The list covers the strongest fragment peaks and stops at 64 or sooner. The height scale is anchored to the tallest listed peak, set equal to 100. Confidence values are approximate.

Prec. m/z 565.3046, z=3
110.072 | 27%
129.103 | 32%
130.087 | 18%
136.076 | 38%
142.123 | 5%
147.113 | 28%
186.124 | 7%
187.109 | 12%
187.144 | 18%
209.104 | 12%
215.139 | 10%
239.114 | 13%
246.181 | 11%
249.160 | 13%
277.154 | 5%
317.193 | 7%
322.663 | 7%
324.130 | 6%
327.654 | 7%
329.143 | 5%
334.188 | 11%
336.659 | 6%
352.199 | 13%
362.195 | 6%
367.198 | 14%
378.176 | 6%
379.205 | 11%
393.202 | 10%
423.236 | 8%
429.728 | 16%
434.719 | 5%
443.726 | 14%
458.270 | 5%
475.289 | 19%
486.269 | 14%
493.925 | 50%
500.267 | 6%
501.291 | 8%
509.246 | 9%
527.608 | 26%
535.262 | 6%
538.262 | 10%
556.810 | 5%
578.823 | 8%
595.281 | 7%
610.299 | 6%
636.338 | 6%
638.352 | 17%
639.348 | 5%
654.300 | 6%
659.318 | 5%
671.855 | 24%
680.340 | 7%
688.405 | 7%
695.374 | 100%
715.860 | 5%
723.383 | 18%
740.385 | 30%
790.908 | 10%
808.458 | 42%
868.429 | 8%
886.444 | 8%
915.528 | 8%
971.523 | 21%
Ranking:
1. ITHADGKYLGYGTAVK: 99%
Mods: none; Theoretical neutral mass: 1692.8835 Da; From protein: Selenium-binding protein (MMP1302, Q6LXP7); Neutral mass: 1692.892 Da; Residues whose order the peaks leave open: G12-A14
Fragment ions: {"147.11": "y_1", "246.18": "y_2", "475.29": "y_5", "638.35": "y_6", "695.37": "y_7", "808.46": "y_8", "971.52": "y_9", "486.27": "y_9++", "578.82": "y_11++", "636.34": "y_12++", "671.86": "y_13++", "740.39": "y_14++", "493.93": "y_14+++", "790.91": "y_15++", "527.61": "y_15+++", "215.14": "b_2", "352.20": "b_3", "423.24": "b_4", "538.26": "b_5", "595.28": "b_6", "723.38": "b_7", "362.20": "b_7++", "886.44": "b_8", "443.73": "b_8++", "500.27": "b_9++", "129.10": "y_1-H2O", "130.09": "y_1-NH3", "334.19": "b_3-H2O", "868.43": "b_8-H2O", "434.72": "b_8-H2O++", "680.34": "b_13-H2O++", "715.86": "b_14-H2O++", "187.14": "a_2", "186.12": "internal GK", "209.10": "internal HA", "239.11": "internal TH", "249.16": "internal YL-CO", "277.15": "internal YL", "324.13": "internal HAD", "110.07": "immonium H", "136.08": "immonium Y"}

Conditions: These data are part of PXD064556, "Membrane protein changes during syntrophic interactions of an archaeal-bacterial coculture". Species in the dataset: Nitratidesulfovibrio vulgaris str. Hildenborough and Methanococcus maripaludis S2. Sample details: treatment: monoculture; material: whole cells; medium: CCMA medium, anaerobic, 37 °C; time: stationary phase. Protein cleavage by trypsin. Instrument and fragmentation method: Orbitrap Exploris 480, HCD.